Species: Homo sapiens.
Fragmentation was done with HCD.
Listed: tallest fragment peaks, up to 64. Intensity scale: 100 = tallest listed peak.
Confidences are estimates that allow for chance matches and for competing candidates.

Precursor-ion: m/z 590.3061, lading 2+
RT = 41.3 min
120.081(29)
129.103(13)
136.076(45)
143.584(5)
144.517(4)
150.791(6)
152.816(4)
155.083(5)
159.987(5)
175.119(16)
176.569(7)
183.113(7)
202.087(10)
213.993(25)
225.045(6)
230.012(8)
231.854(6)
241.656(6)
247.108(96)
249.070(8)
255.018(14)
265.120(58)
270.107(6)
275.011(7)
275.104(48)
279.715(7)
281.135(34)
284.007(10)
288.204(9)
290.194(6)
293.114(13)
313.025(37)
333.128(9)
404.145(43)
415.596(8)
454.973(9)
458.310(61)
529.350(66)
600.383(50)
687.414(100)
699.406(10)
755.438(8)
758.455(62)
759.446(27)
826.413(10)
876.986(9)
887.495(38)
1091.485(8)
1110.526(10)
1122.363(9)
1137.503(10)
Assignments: 687.414 is y7 | 529.350 is y5 | 758.455 is y8 | 458.310 is y4 | 265.120 is a2 | 600.383 is y6 | 275.104 is b2-H2O | 136.076 is imm(Y) | 404.145 is b3-H2O | 887.495 is y9 | 175.119 is y1 | 293.114 is b2 | 288.204 is y2
Top candidate: EYEASAAGLIR 99%
Modifications: none
Molecular formula: C51H82N14O18
Matched intensity: 55%
Protein's organism: Homo sapiens
Neutral mass: 1178.598 Da
Order taken from the database: E1-Y2, G8-L9